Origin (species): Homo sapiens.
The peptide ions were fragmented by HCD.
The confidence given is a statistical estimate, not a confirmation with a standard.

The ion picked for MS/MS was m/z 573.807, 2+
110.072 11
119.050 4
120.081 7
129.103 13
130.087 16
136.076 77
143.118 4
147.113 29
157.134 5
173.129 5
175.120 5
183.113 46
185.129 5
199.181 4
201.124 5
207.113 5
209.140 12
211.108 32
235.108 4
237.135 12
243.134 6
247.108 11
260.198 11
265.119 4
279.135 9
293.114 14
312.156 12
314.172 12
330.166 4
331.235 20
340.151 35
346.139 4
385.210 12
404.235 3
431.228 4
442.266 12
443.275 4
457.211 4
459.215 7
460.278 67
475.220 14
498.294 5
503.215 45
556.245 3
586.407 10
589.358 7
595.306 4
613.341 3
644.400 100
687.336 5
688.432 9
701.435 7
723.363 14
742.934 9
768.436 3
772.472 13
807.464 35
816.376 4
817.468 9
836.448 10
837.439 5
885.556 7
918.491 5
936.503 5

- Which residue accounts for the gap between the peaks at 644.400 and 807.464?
  The separation is 163.064, consistent with tyrosine (Y) at residue mass 163.063.

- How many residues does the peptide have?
  It has 10 residues.

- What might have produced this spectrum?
  [-17.0265]-QVEYAIEAIK
Confidence: 99%

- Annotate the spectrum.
  147.113: y1+, 260.198: y2+, 331.235: y3+, 460.278: y4+, 644.400: y6+, 807.464: y7+, 404.235: y7++, 936.503: y8+, 211.108: b2+, 340.151: b3+, 503.215: b4+, 687.336: b6+, 816.376: b7+, 129.103: y1-H2O+, 130.087: y1-NH3+, 442.266: y4-H2O+, 918.491: y8-H2O+, 556.245: b5-H2O+, 183.113: a2+, 312.156: a3+, 475.220: a4+, 157.134: internal-AI-CO, 185.129: internal-AI, 207.113: internal-YA-CO, 235.108: internal-YA, 243.134: internal-IE, 265.119: internal-EY-CO, 293.114: internal-EY, 314.172: internal-AIE, 385.210: internal-AIEA, 136.076: imm Y

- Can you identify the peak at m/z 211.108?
  The ion at m/z 211.108 is b2+, corresponding to the first 2 residues (QV), charge 1+.

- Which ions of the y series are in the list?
  y1, y2, y3, y4, y6, y7 and y8.

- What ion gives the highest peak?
  Peak m/z 644.400 -> y6+: the last 6 residues (AIEAIK), charge 1+.